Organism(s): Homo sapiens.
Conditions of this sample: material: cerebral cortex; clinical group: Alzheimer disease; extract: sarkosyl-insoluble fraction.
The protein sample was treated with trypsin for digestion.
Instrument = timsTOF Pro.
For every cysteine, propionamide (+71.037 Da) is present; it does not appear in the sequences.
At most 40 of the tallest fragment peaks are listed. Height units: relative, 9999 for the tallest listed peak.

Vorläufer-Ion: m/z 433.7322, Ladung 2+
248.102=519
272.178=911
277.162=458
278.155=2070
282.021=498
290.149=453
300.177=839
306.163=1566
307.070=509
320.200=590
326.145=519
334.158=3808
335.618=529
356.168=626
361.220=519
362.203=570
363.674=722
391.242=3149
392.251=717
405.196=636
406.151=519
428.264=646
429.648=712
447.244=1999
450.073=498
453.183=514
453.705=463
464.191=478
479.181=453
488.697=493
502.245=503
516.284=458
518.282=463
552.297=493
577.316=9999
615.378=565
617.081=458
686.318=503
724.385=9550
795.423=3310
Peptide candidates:
  AAFWLMK | 99%
Mods: none | Formula: C43H63N9O8S | Calculated mass: 865.4520 Da | Error: -2.5 ppm | Bonds covered: 5 of 6 | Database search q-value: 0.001 | From protein: Regulator of microtubule dynamics protein 1 (RMDN1, Q96DB5) | Position in protein: 279-285 | Taxon: Homo sapiens | Termini: one end was not made by the enzyme | Order not shown by the fragments: M6-K7
Interpreted peaks:
248.102=519 <unknown>
272.178=911 <unknown>
277.162=458 <unknown>
278.155=2070 <y2>
282.021=498 <unknown>
290.149=453 <b3>
300.177=839 <unknown>
306.163=1566 <unknown>
307.070=509 <unknown>
320.200=590 <unknown>
326.145=519 <unknown>
334.158=3808 <FW internal>
335.618=529 <unknown>
356.168=626 <unknown>
361.220=519 <unknown>
362.203=570 <unknown>
363.674=722 <unknown>
391.242=3149 <y3>
392.251=717 <unknown>
405.196=636 <unknown>
406.151=519 <unknown>
428.264=646 <unknown>
429.648=712 <unknown>
447.244=1999 <unknown>
450.073=498 <unknown>
453.183=514 <unknown>
453.705=463 <unknown>
464.191=478 <unknown>
479.181=453 <unknown>
488.697=493 <unknown>
502.245=503 <unknown>
516.284=458 <unknown>
518.282=463 <unknown>
552.297=493 <unknown>
577.316=9999 <y4>
615.378=565 <unknown>
617.081=458 <unknown>
686.318=503 <unknown>
724.385=9550 <y5>
795.423=3310 <y6>